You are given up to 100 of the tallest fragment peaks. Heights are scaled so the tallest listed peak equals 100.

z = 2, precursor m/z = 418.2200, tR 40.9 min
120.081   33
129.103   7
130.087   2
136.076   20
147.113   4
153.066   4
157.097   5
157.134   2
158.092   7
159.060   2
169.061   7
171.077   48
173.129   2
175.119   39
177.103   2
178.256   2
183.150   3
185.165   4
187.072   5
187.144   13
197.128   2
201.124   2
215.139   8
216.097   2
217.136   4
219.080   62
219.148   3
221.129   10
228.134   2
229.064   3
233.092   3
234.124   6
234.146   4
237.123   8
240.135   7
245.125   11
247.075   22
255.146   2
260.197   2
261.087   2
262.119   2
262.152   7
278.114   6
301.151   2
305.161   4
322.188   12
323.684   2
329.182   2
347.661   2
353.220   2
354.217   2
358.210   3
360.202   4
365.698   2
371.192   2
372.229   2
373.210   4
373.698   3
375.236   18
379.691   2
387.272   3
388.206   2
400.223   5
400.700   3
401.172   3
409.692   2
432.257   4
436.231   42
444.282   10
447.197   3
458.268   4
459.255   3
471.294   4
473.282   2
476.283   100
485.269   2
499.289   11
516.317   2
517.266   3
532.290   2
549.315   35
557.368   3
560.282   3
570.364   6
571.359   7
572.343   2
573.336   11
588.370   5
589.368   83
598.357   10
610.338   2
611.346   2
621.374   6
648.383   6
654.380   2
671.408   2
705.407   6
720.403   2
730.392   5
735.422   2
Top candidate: DMITISR, firm
Monoisotopic mass: 834.4269 Da
Intensity explained: 46%
Precursor neutral mass: 834.425 Da
Labelled peaks: y1-17 (158.092), int(IS-28) (173.129), y1 (175.119), int(IT-28) (187.144), int(IT-18) (197.128), int(IS) (201.124), int(IT) (215.139), a2 (219.080), b2-18 (229.064), y2-17 (245.125), b2 (247.075), y2 (262.152), y3-17 (358.210), y3 (375.236), y4-18 (458.268), y4-17 (459.255), y4 (476.283), y5-18 (571.359), y5-17 (572.343), y5 (589.368), y6 (720.403)
Probable second peptide in the scan: EGVINFR [z=2] - b2 (187.072), y2 (322.188), y3 (436.231), y4 (549.315), y5 (648.383), y6 (705.407)

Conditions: Organism: Moorella thermoacetica ATCC 39073. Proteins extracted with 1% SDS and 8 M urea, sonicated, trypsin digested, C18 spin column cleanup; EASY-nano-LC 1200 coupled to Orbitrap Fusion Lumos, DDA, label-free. Cleavage enzyme: trypsin. Instrument: Orbitrap Fusion Lumos, HCD.